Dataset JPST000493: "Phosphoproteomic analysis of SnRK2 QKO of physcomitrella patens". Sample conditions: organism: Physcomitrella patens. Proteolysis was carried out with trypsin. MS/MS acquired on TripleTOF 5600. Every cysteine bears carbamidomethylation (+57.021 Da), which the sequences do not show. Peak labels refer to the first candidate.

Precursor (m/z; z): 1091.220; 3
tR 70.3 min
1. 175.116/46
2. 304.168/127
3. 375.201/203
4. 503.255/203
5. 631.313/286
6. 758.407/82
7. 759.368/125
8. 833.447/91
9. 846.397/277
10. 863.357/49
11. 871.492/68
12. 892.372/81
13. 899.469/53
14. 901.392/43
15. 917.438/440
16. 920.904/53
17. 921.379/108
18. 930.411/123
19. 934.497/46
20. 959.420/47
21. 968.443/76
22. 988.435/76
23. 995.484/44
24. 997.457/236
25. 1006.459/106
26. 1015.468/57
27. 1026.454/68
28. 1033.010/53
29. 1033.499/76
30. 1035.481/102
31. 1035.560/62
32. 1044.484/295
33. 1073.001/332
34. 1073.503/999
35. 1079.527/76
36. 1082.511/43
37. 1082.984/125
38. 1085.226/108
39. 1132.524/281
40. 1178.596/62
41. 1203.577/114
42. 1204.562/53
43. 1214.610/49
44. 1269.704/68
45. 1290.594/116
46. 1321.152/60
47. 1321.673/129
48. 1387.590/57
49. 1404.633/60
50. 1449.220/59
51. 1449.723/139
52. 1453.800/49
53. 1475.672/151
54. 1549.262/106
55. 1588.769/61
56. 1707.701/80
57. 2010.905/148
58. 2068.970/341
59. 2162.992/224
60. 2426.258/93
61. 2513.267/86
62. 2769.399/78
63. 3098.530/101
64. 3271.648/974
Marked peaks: y1+ 175.116; y3+ 375.201; y4+ 503.255; y5+ 631.313; y6+ 759.368; y7+ 846.397; y8+ 917.438; y10+ 1132.524; y11+ 1203.577; y12+ 1290.594; y13+ 1404.633; y14+ 1475.672; y15+ 1588.769; b8+ 758.407; b9+ 871.492; b14+ 1269.704; b16+ 1453.800; b20++ 934.497; b26+ 2426.258; b27+ 2513.267; b28++ 1321.152; b29+ 2769.399; b30++ 1449.220; b32++ 1549.262; y13-NH3+ 1387.590; b18-H2O++ 833.447; p-H2O+++ 1085.226; p+ 3271.648; b30++ 13C 1449.723
Peptide call: KVTDATAALNAAAAALTELANSASQASQQQAER (high)
Mods: none | Molecular formula: C134H227N43O52 | Calculated monoisotopic mass: 3270.6440 Da | Matched intensity: 49% | Precursor neutral mass: 3270.638 Da | Residues the ladder does not order: K1-A8, N10-A14, A15-L16, T17-E18, S24-Q25, A31-E32